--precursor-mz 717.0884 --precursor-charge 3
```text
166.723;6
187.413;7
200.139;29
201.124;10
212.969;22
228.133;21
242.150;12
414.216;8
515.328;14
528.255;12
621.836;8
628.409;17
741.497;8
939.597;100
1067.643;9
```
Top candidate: NIWNISLQLQPTLIGGILR
Reliability: very likely, 90%
PTMs: none
Calculated monoisotopic mass: 2148.2419 Da
Error: +0.7 ppm
Explained intensity: 85%
Backbone bonds with an ion: 8 of 18
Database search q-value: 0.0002
Source protein: Glutathione S-transferase kappa (GSTK1, A0AAA9TW47)
Protein positions: 31-49
Precursor neutral mass: 2148.243 Da
Fragment ions: {"200.14": "a2", "201.12": "int. IS", "228.13": "b2", "242.15": "int. LQ", "414.22": "b3", "515.33": "y5", "528.26": "b4", "628.41": "y6", "741.50": "y7", "939.60": "y9", "1067.64": "y10"}

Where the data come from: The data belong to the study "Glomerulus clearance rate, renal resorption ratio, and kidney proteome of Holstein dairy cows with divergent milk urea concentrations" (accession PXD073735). Species of origin: Bos taurus. The sample: strain: German Holstein; material: kidney cortex and medulla; medium: total mixed ration, 15% crude protein. For digestion, trypsin was used. The instrument in this experiment was Q Exactive HF.